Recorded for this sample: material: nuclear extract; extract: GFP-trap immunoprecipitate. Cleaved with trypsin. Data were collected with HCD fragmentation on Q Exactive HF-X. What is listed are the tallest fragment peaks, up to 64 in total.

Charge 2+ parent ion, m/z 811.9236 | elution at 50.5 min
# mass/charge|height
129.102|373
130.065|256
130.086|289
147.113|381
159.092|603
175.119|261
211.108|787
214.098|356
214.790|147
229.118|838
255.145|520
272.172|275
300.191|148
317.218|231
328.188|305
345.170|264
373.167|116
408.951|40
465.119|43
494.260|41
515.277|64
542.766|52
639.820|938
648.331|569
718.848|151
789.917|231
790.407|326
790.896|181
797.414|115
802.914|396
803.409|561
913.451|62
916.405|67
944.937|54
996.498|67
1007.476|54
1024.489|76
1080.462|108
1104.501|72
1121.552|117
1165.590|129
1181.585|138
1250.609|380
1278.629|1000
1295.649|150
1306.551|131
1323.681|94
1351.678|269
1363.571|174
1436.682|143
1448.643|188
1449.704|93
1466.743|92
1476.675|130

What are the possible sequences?
[+42.0106]-SVVPPNRSQTGWPR (high, 99%)

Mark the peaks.
ion	m/z
immonium W	159.09
y1	175.12
b2-H2O	211.11
b2	229.12
y2-NH3	255.15
y2	272.17
a3	300.19
b3	328.19
y8++	494.26
y4	515.28
y9-NH3++	542.77
y11-NH3++	639.82
y11++	648.33
p-H2O++	802.91
p-NH3++	803.41
b11	1165.59
y10-NH3	1181.59
y11-NH3	1278.63
y11	1295.65
a12	1323.68
b12	1351.68

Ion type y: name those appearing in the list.
y1, y2, y4, y8 and y11.